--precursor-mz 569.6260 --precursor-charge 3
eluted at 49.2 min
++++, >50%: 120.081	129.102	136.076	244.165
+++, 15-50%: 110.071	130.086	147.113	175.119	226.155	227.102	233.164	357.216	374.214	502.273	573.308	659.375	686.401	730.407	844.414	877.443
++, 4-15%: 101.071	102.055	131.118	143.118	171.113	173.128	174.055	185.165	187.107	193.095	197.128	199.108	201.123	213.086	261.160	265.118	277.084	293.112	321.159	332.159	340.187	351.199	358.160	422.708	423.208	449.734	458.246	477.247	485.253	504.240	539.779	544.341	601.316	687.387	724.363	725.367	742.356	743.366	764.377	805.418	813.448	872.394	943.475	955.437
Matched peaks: 147.113 y_1 | 244.165 y_2 | 601.316 y_5 | 764.377 y_6 | 844.414 b_7 | 422.708 b_7^2+ | 943.475 b_8 | 129.102 y_1-18 | 130.086 y_1-17 | 226.155 y_2-18 | 358.160 ELD internal | 102.055 Imm-E | 136.076 Imm-Y | 423.208 b_7^2+ isotope
Best hit: DRKESLDVYELDPK 90%
Modified residues: none | Molecular formula: C74H119N19O27 | Error: +2.3 ppm | Share of listed intensity explained: 36% | Backbone bonds with an ion: 5 of 13 | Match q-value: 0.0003 | Order not shown by the fragments: D1-D7, E10-D12

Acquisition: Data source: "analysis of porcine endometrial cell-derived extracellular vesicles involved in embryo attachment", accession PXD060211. Origin (species): Sus scrofa domesticus. Peptides were produced with trypsin as the protease. These spectra were measured on Q Exactive.